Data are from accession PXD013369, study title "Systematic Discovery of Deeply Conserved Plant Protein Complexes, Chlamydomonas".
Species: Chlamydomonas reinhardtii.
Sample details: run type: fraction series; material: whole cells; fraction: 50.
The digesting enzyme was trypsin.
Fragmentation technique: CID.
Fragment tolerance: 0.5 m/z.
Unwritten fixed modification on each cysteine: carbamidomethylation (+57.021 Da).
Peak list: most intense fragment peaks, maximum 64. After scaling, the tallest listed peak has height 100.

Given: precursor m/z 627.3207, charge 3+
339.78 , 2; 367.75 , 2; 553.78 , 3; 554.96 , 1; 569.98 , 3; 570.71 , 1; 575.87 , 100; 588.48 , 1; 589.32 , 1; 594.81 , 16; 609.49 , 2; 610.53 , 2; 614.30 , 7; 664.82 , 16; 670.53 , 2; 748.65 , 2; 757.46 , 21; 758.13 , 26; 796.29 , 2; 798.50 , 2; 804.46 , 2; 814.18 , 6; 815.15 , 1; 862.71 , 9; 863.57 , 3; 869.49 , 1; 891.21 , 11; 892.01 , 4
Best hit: VGPIWTGDNAAQWSHLK (confidence 99%)
PTMs: none; Bond coverage: 6 of 16; From protein: Glucosidase II subunit alpha (CHLRE_03g190500v5, A0A2K3DYA8); Protein's organism: Chlamydomonas reinhardtii; Neutral mass: 1878.940 Da
Peak labels:
y13^2 757.46
y12^2 664.82
y16^2 891.21
y15^2 862.71
y14^2 814.18
y5 670.53